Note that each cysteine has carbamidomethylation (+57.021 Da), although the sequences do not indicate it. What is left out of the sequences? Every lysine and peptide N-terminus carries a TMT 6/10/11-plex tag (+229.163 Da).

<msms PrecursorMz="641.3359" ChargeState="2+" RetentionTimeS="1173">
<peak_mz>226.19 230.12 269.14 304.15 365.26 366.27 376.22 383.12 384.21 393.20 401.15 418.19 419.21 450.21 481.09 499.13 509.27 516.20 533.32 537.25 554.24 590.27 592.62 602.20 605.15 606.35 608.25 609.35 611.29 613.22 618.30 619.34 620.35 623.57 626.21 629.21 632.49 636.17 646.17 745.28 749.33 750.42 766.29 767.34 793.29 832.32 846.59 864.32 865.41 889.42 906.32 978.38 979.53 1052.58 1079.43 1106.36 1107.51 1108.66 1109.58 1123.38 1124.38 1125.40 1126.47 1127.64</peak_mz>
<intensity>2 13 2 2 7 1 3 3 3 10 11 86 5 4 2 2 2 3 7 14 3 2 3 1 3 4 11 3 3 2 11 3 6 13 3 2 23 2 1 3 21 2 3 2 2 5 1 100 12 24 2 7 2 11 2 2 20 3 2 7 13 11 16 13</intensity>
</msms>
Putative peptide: YGSVLDNER
Match confidence: 0.99
Other candidates: -
PTMs: only the fixed ones
Monoisotopic mass: 1280.6564 Da
Mass error: +0.7 ppm
Matched intensity: 69%
Cleavages seen: 7 of 8
Source protein: Ras GTPase-activating-like protein IQGAP1 (IQGAP1, P46940)
Order taken from the database: V4-L5
Fragment matches: {"304.15": "y(2)", "418.19": "y(3)", "533.32": "y(4)", "745.28": "y(6)", "832.32": "y(7)", "889.42": "y(8)", "393.20": "b(1)", "450.21": "b(2)", "537.25": "b(3)", "749.33": "b(5)", "864.32": "b(6)", "978.38": "b(7)", "1107.51": "b(8)", "401.15": "y(3)-17", "516.20": "y(4)-17", "629.21": "y(5)-17", "618.30": "b(4)-18", "365.26": "a(1)", "509.27": "a(3)", "1079.43": "a(8)", "632.49": "p-18^2", "419.21": "y(3)+i", "750.42": "b(5)+i", "865.41": "b(6)+i", "979.53": "b(7)+i", "1108.66": "b(8)+i"}

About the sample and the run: Organism of origin: Homo sapiens. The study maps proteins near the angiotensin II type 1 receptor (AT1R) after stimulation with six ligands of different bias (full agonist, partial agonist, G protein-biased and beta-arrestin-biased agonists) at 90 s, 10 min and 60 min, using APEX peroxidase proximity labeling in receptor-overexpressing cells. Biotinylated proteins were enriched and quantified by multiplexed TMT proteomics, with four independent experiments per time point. Conditions of this sample: material: cells (streptavidin-enriched proximity-labeled proteins); genotype: doxycycline-inducible AT1R-APEX overexpression; extract: biotin-streptavidin enrichment; method: TMT multiplexed labeling, Orbitrap. Peptides were produced with trypsin as the protease. Method used for fragmentation: CID. Low-resolution MS/MS; allow 0.5 m/z on fragment masses.